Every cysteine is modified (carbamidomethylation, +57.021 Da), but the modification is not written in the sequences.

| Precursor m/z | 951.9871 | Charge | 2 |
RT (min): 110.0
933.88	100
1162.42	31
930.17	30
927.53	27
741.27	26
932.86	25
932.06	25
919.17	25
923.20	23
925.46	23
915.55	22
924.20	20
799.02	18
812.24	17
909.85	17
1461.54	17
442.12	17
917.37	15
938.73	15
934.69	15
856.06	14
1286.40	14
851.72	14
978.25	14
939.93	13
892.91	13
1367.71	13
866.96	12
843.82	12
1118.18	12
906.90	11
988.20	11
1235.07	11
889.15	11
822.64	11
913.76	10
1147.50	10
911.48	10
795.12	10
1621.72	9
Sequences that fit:
- ETCLITFLLAGIECPR[Label:13C(6)15N(4)] | 65%
Peak assignments: 442.12 -> y3, 741.27 -> y6, 812.24 -> y7, 925.46 -> y8, 1286.40 -> y11, 978.25 -> b8, 1162.42 -> b10, 1461.54 -> b13, 1621.72 -> b14, 795.12 -> y7-NH3

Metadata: The sample derives from Homo sapiens. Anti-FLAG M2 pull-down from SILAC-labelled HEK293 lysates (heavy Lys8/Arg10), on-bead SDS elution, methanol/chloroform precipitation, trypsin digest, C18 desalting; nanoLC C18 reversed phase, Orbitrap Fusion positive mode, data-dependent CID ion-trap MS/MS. The sample: strain: HEK293; material: cells; genotype: stable BZW2 expression; extract: anti-FLAG immunoprecipitation. Digest: trypsin. Fragmentation: CID; instrument: Orbitrap Fusion. Fragment m/z values are accurate only to about 0.5.